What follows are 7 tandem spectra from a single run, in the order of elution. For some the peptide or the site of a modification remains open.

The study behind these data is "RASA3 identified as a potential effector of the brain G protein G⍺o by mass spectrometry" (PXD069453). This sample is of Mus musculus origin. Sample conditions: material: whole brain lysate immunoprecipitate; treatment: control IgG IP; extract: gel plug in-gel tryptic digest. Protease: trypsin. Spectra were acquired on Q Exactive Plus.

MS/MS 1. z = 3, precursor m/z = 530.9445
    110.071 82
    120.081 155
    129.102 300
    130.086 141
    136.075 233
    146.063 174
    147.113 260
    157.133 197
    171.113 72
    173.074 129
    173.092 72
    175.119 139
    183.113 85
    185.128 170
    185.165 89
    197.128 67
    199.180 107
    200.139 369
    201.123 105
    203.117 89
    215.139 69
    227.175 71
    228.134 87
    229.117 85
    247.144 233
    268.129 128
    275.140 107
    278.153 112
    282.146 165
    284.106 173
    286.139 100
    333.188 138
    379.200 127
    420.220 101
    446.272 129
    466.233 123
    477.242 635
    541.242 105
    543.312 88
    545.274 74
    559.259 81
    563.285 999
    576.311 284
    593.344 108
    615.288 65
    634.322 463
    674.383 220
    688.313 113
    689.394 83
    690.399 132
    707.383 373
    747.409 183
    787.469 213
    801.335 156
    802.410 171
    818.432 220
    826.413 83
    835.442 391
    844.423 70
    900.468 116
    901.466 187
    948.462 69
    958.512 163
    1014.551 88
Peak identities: 147.11 y1 +K, 278.15 y2 +M, 379.20 y3 +T, 466.23 y4 +S, 563.29 y5 +P, 282.15 y5++, 634.32 y6 +A, 747.41 y7 +L, 559.26 b4, 844.42 b7 +ITA, 129.10 y1-H2O, 130.09 y1-NH3, 545.27 y5-H2O, 284.11 b2-H2O, 541.24 b4-H2O, 826.41 b7-H2O, 146.06 a1, 268.13 PST-H2O internal, 286.14 PST internal
Sequences that fit:
1. (+42.01)-MQKEITALAPSTMK	0.85
2. another sequence or form	0.15
Modified residues: acetylation on the N-terminus
Mass error: -2.5 ppm

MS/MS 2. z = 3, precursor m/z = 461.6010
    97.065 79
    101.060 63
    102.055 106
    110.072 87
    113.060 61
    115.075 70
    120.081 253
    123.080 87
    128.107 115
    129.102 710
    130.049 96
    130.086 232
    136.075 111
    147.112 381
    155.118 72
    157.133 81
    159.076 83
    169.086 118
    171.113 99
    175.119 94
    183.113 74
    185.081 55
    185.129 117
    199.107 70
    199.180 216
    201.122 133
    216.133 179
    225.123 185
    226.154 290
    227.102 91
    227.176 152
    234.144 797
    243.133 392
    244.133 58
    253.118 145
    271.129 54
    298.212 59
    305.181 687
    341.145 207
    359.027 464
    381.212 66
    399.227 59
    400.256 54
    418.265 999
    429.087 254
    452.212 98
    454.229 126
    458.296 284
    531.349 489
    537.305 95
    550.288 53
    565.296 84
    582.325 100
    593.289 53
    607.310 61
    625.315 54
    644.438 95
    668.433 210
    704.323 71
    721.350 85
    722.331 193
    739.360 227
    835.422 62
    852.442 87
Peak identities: 147.11 y1 +K, 234.14 y2 +S, 305.18 y3 +A, 418.27 y4 +L, 531.35 y5 +L, 644.44 y6 +L, 271.13 b2 +(+42.01)-DL, 399.23 b3 +K, 625.32 b5 +PE, 739.36 b6 +N, 852.44 b7 +L, 129.10 y1-H2O, 130.09 y1-NH3, 216.13 y2-H2O, 400.26 y4-H2O, 201.12 y4-NH3++, 253.12 b2-H2O, 381.21 b3-H2O, 607.31 b5-H2O, 721.35 b6-H2O, 722.33 b6-NH3, 835.42 b7-NH3, 130.05 a1, 243.13 a2, 157.13 LA-CO internal, 159.08 AS internal, 185.13 LA internal, 199.11 PE-CO internal, 199.18 LL-CO internal, 226.15 KP internal, 227.10 PE internal, 227.18 LL internal, 298.21 LLA internal, 341.15 PEN internal, 454.23 PENL internal, 102.06 E immonium
Sequences that fit:
1. (+42.01)-DLKPENLLLASK	0.65
2. another sequence or form	0.35

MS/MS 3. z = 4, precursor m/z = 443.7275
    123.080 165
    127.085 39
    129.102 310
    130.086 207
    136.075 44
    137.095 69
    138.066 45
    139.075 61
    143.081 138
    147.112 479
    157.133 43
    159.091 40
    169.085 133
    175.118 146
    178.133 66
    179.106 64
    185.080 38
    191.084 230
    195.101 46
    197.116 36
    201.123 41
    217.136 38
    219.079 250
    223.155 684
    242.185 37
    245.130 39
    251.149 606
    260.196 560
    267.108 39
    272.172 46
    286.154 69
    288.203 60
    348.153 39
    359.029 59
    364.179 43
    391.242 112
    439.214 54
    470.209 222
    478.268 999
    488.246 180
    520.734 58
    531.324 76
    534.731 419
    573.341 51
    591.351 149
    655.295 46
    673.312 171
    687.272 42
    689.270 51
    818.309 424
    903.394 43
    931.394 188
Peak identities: 147.11 y1 +K, 260.20 y2 +L, 478.27 y4 +SM, 591.35 y5 +L, 251.15 b2 +HI, 439.21 b4 +MG, 673.31 b6 +FS, 470.21 b8++ +HE, 534.73 b9++ +E, 129.10 y1-H2O, 130.09 y1-NH3, 242.19 y2-H2O, 573.34 y5-H2O, 364.18 b3-H2O, 655.30 b6-H2O, 223.16 a2, 191.08 SM-CO internal, 201.12 LS internal, 217.14 IM-CO internal, 219.08 SM internal, 245.13 IM internal, 267.11 HE internal
Sequences that fit:
1. HIMGFSHEEILSMLK	0.99
Modified residues: none
Mass error: +0.7 ppm
Protein: Myosin-10 (Myh10, Q61879)
Organism: Mus musculus
Specificity: one end was not made by the enzyme

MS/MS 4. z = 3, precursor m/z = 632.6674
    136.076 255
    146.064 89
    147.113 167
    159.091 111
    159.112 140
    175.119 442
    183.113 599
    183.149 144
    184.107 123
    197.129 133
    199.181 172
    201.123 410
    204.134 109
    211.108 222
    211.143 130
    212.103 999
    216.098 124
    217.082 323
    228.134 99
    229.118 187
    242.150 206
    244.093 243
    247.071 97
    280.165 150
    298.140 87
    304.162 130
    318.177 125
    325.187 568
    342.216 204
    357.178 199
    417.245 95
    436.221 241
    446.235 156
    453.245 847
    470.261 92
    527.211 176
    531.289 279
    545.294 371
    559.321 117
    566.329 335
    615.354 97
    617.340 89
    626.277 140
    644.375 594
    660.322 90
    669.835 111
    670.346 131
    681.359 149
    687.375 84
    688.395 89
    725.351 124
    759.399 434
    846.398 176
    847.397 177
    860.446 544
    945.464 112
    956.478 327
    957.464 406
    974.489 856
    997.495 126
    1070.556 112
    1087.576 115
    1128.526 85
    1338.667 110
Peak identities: 175.12 y1 +R, 304.16 y2 +E, 417.25 y3 +L, 531.29 y4 +N, 644.38 y5 +L, 759.40 y6 +D, 860.45 y7 +T, 974.49 y8 +N, 1087.58 y9 +I, 212.10 b2 +(+26.02)-AN, 325.19 b3 +L, 453.25 b4 +Q, 566.33 b5 +I, 681.36 b6 +D, 956.48 y8-H2O, 957.46 y8-NH3, 1070.56 y9-NH3, 436.22 b4-NH3, 184.11 a2, 201.12 ID-CO internal, 216.10 NT internal, 217.08 TD internal, 228.13 NL internal, 229.12 ID internal, 242.15 LQ internal, 244.09 DQ internal, 357.18 QID internal, 470.26 LQID internal
Sequences that fit:
1. (+26.02)-ANLQIDQINTDLNLER	0.90
Modified residues: an acetaldehyde adduct on the N-terminus
Mass error: +2.9 ppm
Protein: Myosin-9 (Myh9, Q8VDD5)
Organism: Mus musculus

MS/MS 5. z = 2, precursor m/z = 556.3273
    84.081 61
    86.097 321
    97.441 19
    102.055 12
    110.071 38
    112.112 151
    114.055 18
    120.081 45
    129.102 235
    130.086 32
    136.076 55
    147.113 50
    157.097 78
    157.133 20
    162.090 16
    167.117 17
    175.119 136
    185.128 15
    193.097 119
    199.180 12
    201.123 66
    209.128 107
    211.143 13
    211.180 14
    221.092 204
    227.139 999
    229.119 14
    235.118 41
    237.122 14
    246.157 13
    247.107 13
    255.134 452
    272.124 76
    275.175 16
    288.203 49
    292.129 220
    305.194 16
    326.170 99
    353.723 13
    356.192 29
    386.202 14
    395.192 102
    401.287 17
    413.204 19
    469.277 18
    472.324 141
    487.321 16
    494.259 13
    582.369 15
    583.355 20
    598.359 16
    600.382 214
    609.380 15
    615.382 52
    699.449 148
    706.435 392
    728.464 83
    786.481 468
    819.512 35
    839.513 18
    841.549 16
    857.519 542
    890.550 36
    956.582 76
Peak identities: 175.12 y1 +R, 288.20 y2 +L, 401.29 y3 +L, 472.32 y4 +A, 600.38 y5 +Q, 699.45 y6 +V, 786.48 y7 +S, 857.52 y8 +A, 255.13 b2 +(+26.02)-DL, 326.17 b3 +A, 413.20 b4 +S, 583.36 y5-NH3, 839.51 y8-H2O, 237.12 b2-H2O, 395.19 b4-H2O, 494.26 b5-H2O, 114.06 a1, 227.14 a2, 157.13 LA-CO internal, 185.13 LA internal, 386.20 ASVQ internal, 86.10 L/I immonium
Sequences that fit:
1. (+26.02)-DLASVQALLR	0.70
2. another sequence or form	0.30

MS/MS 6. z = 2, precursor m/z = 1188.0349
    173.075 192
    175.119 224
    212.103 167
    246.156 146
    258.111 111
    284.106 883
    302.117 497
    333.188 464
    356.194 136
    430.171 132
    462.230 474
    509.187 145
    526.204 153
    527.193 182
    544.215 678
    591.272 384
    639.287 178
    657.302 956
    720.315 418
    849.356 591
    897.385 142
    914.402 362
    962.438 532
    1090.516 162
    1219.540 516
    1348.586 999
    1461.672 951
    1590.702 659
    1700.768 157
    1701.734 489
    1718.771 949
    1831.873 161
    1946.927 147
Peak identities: 175.12 y1 +R, 246.16 y2 +A, 333.19 y3 +S, 462.23 y4 +E, 591.27 y5 +E, 720.32 y6 +E, 849.36 y7 +E, 962.44 y8 +L, 1219.54 y10 +EQ, 1348.59 y11 +E, 1461.67 y12 +L, 1590.70 y13 +E, 1718.77 y14 +Q, 1831.87 y15 +I, 302.12 b2 +(+26.02)-M(+15.99)Q, 430.17 b3 +Q, 544.22 b4 +N, 657.30 b5 +I, 914.40 b7 +QE, 1700.77 y14-H2O, 1701.73 y14-NH3, 284.11 b2-H2O, 526.20 b4-H2O, 527.19 b4-NH3, 639.29 b5-H2O, 897.39 b7-NH3, 356.19 QNI internal
Sequences that fit:
1. (+26.02)-M(+15.99)QQNIQELEEQLEEEESAR	0.80
2. another sequence or form	0.20

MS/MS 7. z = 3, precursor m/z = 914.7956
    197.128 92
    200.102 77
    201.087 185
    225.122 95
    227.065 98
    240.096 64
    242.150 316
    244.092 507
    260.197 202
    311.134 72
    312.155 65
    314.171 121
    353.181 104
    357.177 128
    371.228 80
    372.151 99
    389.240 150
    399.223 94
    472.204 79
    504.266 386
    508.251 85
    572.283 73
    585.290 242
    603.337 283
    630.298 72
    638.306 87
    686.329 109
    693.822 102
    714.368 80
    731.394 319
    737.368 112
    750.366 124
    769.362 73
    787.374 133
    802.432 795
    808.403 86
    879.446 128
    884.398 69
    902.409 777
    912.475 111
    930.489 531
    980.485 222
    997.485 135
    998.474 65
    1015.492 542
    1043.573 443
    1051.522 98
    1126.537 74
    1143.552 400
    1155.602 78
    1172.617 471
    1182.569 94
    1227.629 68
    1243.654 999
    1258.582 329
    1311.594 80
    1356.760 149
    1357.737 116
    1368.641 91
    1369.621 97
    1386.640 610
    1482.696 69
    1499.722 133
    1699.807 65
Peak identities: 260.20 y2 +LK, 389.24 y3 +E, 504.27 y4 +D, 603.34 y5 +V, 731.39 y6 +Q, 802.43 y7 +A, 930.49 y8 +Q, 1043.57 y9 +L, 1172.62 y10 +E, 1243.65 y11 +A, 399.22 b3 +(+42.01)-KLD, 585.29 b5 +GE, 686.33 b6 +T, 902.41 b8 +TD, 1015.49 b9 +L, 508.25 b9++, 1143.55 b10 +Q, 572.28 b10++, 1258.58 b11 +D, 1386.64 b12 +Q, 693.82 b12++, 1499.72 b13 +I, 750.37 b13++, 1699.81 b15 +AE, 714.37 y6-NH3, 912.48 y8-H2O, 884.40 b8-H2O, 997.49 b9-H2O, 998.47 b9-NH3, 1126.54 b10-NH3, 1368.64 b12-H2O, 1369.62 b12-NH3, 1482.70 b13-NH3, 371.23 a3, 200.10 QA internal, 201.09 AE internal, 242.15 LQ internal, 244.09 QD internal, 314.17 IAE internal, 357.18 DLQ internal, 372.15 QDQ internal, 472.20 DLQD internal
Sequences that fit:
1. (+42.01)-KLDGETTDLQDQIAELQAQVDELK	0.65
2. another sequence or form	0.35